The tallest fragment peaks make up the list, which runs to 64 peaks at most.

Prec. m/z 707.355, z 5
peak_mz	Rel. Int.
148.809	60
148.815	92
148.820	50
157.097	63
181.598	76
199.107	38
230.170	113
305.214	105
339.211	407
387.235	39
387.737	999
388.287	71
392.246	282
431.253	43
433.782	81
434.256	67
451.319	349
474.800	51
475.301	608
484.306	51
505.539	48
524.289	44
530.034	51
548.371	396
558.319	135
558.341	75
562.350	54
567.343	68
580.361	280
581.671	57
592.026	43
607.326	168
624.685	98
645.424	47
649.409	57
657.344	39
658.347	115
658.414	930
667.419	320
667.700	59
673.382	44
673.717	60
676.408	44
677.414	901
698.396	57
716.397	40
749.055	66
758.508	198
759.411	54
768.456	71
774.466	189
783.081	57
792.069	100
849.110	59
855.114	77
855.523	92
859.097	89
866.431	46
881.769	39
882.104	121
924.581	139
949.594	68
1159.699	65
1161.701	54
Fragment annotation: 451.32 (y(1)); 580.36 (y(2)); 677.41 (y(3)); 339.21 (y(3)++); 774.47 (y(4)); 387.74 (y(4)++); 431.25 (y(5)++); 434.26 (b(1)); 433.78 (b(2)++); 524.29 (b(3)++); 657.34 (b(8)+++); 562.35 (y(2)-H2O); 949.59 (b(3)-H3PO4); 475.30 (b(3)-H3PO4++); 607.33 (b(5)-H3PO4++); 305.21 (tag ion)
Candidates, best first:
1. [+304.2071]-EK[+304.2071]T[+79.9663]PS[+79.9663]PK[+304.2071]EEDEEAESPPEK[+304.2071], 80%
2. [+304.2071]-EK[+304.2071]T[+79.9663]PSPK[+304.2071]EEDEEAES[+79.9663]PPEK[+304.2071], 15%
These differ only in where the modification sits.
From protein: Nuclear ubiquitous casein and cyclin-dependent kinase substrate 1 (Nucks1, Q80XU3)
Position in protein: 200-218
Observed mass: 3531.739 Da

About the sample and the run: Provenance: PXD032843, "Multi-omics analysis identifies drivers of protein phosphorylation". Source organism: Mus musculus. The study asks which genetic factors drive protein phosphorylation across genetically diverse mice. Heart, kidney and liver from one male and one female mouse of each of 58 Collaborative Cross strains were profiled for proteins, phosphopeptides and transcripts. Phosphorylation QTL were mapped and mediation analysis identified kinases and other regulators. Each run is a TMT multiplex of many mice. Sample conditions: strain: Collaborative Cross strains (mixed in multiplex); material: heart; treatment: fasted 6 hours; extract: Fe-NTA phosphopeptide enrichment; multiplexed samples: male and female mice of 58 Collaborative Cross strains plus pooled reference. Proteolysis was carried out with trypsin. Dissociation method: HCD.